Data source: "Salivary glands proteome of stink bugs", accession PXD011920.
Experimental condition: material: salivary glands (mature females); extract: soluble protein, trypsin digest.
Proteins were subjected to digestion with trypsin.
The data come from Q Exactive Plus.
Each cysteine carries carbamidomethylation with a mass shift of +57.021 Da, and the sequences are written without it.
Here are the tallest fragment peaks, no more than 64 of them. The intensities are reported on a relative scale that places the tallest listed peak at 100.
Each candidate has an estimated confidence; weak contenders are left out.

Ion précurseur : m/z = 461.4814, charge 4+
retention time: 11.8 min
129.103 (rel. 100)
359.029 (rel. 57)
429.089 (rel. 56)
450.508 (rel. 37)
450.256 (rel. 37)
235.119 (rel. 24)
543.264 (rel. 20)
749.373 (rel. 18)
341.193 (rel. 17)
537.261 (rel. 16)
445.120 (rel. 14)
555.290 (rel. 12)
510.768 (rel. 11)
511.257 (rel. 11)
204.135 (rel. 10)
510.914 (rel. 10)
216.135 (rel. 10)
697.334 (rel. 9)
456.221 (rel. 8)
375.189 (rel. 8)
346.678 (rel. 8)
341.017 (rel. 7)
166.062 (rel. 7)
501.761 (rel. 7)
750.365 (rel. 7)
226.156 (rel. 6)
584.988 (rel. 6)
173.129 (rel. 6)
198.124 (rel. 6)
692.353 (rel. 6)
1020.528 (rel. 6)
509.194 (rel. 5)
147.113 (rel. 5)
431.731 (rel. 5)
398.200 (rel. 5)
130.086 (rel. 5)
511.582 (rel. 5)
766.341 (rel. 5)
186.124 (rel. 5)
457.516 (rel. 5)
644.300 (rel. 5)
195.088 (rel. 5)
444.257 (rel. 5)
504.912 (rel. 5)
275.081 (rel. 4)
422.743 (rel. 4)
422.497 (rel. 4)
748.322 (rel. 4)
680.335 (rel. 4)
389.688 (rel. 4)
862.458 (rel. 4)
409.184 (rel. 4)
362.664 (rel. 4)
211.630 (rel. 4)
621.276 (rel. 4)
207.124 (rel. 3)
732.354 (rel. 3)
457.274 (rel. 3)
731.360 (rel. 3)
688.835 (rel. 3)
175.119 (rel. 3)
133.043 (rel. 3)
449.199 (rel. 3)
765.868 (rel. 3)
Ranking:
1) SKPHCNVGTIGHVDHGK [99%]
Chemical formula: C77H123N27O24S; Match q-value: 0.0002; Precursor neutral mass: 1841.896 Da; Residues whose order the peaks leave open: S1-K2, C5-N6, G8-T9
Matched peaks: y1-H2O = 129.103, y1-NH3 = 130.086, immonium C(cam) = 133.043, y1 = 147.113, y2-H2O = 186.124, b2-H2O = 198.124, y2 = 204.135, b2 = 216.135, y3 = 341.193, y6++ = 346.678, b6++ = 362.664, y7++ = 375.189, internal GHVD = 409.184, y8++ = 431.731, y4 = 456.221, y10-H2O++ = 501.761, internal PHCN = 509.194, y10++ = 510.768, y14+++ = 510.914, y15+++ = 543.264, y5 = 555.290, y6 = 692.353, y13++ = 697.334, y7-H2O = 731.360, y7 = 749.373, y14++ = 765.868, y8 = 862.458, y10 = 1020.528